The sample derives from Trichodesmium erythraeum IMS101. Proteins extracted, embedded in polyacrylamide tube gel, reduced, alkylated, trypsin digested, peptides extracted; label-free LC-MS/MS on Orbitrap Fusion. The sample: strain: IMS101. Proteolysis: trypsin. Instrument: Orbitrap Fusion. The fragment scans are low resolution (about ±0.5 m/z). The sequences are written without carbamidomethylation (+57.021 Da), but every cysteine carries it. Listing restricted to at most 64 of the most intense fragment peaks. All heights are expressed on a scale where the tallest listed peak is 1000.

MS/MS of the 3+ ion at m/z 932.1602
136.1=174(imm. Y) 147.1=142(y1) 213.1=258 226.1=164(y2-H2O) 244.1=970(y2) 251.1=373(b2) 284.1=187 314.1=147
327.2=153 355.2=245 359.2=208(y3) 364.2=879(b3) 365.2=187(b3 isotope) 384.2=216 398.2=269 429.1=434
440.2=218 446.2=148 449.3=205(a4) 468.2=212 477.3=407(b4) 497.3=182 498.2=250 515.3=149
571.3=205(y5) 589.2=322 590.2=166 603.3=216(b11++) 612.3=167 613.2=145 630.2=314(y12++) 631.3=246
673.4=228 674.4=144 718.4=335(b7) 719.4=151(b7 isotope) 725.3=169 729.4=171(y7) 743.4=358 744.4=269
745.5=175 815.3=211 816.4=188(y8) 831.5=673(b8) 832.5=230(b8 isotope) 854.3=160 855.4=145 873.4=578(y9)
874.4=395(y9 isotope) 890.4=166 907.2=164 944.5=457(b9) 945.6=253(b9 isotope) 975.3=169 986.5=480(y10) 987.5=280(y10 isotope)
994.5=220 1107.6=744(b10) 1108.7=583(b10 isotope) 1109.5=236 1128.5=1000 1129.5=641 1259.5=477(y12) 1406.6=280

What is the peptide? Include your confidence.
1) LHLIPSGILYPDTDCIIGSGTVIDPK, probability 0.99